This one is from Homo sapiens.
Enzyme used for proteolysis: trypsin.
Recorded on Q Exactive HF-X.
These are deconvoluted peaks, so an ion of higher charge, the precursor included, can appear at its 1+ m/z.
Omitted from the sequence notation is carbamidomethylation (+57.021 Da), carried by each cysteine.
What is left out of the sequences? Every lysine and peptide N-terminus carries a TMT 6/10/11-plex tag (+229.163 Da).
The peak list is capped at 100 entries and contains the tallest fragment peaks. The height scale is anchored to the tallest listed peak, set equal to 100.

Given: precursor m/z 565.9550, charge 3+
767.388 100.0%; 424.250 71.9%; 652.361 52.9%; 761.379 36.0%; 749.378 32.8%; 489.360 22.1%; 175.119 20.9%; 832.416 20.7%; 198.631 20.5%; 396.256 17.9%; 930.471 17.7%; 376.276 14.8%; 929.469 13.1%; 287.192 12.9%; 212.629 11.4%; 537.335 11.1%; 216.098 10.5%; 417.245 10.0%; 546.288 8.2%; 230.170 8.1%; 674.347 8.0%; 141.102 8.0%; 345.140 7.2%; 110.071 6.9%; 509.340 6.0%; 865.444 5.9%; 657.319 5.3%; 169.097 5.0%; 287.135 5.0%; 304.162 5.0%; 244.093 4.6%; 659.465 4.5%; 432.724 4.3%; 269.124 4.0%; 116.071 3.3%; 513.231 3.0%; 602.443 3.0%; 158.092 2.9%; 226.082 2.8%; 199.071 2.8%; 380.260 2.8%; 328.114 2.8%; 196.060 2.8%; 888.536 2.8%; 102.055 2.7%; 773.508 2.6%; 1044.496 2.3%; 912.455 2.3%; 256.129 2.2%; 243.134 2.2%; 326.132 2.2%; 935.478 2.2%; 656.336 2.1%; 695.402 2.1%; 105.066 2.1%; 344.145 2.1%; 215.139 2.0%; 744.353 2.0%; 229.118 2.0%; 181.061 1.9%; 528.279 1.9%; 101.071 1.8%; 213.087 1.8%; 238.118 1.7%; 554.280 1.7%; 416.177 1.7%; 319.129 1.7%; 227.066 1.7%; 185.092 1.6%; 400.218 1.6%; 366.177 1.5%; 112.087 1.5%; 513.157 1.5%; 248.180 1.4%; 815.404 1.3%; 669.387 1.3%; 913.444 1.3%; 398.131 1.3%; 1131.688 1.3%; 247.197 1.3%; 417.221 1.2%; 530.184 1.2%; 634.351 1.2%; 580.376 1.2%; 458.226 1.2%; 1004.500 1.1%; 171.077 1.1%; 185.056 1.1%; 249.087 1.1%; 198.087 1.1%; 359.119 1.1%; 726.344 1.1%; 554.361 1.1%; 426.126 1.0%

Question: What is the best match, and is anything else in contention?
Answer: GHLDDPASQEIER - confident

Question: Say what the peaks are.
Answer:
101.071,imm Q
102.055,imm E
110.071,imm H
112.087,imm R-NH3
141.102,internal-PA-CO
158.092,y1-NH3
169.097,internal-PA
175.119,y1
185.092,internal-DP-CO
198.087,internal-SQ-H2O
212.629,b2++
213.087,internal-DP
215.139,internal-EI-CO
216.098,internal-SQ
229.118,internal-LD
230.170,cleaved tag
238.118,internal-PAS-H2O
243.134,internal-EI
256.129,internal-PAS
287.135,y2-NH3
287.192,b1
304.162,y2
328.114,internal-DDP
344.145,internal-LDD
345.140,internal-SQE
366.177,internal-HLD
396.256,a2
400.218,y3-NH3
416.177,internal-ASQE
417.245,y3
424.250,b2
432.724,b6++
458.226,internal-SQEI
509.340,a3
513.231,internal-PASQE
528.279,y4-H2O
537.335,b3
546.288,y4
634.351,b4-H2O
652.361,b4
656.336,y5-H2O
657.319,y5-NH3
674.347,y5
744.353,y6-NH3
749.378,b5-H2O
761.379,y6
767.388,b5
832.416,y7
929.469,y8
935.478,b7
1004.500,b8-H2O
1044.496,y9

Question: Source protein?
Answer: Aconitate hydratase, mitochondrial (ACO2, Q99798), residues 72 to 84.

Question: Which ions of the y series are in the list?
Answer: y1, y2, y3, y4, y5, y6, y7, y8 and y9.